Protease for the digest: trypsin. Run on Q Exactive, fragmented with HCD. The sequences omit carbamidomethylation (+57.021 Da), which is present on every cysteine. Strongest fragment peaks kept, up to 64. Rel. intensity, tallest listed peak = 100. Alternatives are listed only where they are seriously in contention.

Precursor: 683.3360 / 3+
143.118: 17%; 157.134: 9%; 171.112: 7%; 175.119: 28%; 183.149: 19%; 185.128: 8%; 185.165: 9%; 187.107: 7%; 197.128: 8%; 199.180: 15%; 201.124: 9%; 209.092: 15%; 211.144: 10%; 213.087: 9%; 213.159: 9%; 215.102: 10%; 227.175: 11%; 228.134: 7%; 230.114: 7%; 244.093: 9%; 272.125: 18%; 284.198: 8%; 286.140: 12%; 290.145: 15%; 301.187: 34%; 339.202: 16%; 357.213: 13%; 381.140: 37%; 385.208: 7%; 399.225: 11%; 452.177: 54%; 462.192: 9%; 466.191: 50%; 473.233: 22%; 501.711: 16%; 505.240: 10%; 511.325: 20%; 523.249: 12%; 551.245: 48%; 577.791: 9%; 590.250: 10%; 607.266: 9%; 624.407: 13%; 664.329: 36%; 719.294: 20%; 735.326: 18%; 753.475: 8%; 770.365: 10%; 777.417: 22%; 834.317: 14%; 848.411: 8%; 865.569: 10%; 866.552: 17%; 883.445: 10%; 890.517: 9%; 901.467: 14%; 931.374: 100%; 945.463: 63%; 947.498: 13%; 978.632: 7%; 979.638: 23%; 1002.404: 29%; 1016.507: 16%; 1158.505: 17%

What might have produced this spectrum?
[Gln->pyro-Glu]-QPGDAVLLLGVAPDEQGDDR, probability 0.99

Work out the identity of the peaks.
175.119 is y1+ | 290.145 is y2+ | 462.192 is y4+ | 590.250 is y5+ | 719.294 is y6+ | 834.317 is y7+ | 931.374 is y8+ | 466.191 is y8++ | 1002.404 is y9+ | 501.711 is y9++ | 1158.505 is y11+ | 209.092 is b2+ | 381.140 is b4+ | 452.177 is b5+ | 551.245 is b6+ | 664.329 is b7+ | 777.417 is b8+ | 523.249 is a6+ | 143.118 is int(AV-CO) | 171.112 is int(AV) | 185.165 is int(VL-CO) | 199.180 is int(LL-CO) | 213.087 is int(PD) | 213.159 is int(VL) | 227.175 is int(LL) | 228.134 is int(GVA) | 244.093 is int(GDA) | 284.198 is int(AVL) | 286.140 is int(DAV) | 399.225 is int(DAVL)

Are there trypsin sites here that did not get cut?
Zero missed sites.